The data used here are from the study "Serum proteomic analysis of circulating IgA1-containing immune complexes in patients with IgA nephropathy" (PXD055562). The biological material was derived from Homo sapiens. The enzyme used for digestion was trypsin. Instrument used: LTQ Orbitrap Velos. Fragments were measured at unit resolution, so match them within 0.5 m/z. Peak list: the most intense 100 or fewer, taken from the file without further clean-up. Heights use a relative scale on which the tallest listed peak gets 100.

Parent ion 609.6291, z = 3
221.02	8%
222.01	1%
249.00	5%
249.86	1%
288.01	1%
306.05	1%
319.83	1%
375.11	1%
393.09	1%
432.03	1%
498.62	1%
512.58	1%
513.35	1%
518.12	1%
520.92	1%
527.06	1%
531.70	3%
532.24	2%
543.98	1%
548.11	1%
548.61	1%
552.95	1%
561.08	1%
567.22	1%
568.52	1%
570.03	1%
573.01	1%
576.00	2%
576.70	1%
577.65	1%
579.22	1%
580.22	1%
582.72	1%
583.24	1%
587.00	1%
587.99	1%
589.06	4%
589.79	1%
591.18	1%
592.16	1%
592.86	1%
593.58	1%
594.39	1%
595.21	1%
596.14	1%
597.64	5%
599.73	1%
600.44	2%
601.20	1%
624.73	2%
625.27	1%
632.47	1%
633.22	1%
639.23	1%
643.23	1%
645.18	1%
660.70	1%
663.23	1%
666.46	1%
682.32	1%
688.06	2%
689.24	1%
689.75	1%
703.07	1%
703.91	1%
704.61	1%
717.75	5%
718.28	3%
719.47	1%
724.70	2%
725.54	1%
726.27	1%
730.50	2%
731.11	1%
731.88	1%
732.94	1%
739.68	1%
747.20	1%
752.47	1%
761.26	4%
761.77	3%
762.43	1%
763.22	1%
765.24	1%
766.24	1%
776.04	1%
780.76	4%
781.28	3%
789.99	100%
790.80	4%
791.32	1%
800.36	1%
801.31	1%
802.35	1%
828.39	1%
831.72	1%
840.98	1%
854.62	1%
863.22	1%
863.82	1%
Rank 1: TFGSGEADCGLRPLFEK
Reliability: confident, 99%
Other contenders: none
Modifications: none
Formula: C80H123N21O26S
Theoretical neutral mass: 1825.8669 Da
Mass error: -0.8 ppm
Share of listed intensity explained: 66%
Bond coverage: 6 of 16
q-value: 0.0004
From protein: Prothrombin (F2, P00734)
Peaks accounted for:
| m/z | ion |
|---|---|
| 221.02 | a(2) |
| 249.00 | b(2) |
| 531.70 | y(9)++ |
| 576.00 | y(16)+++ |
| 597.64 | b(12)++ |
| 717.75 | y(13)++ |
| 761.26 | y(14)++ |
| 789.99 | y(15)++ |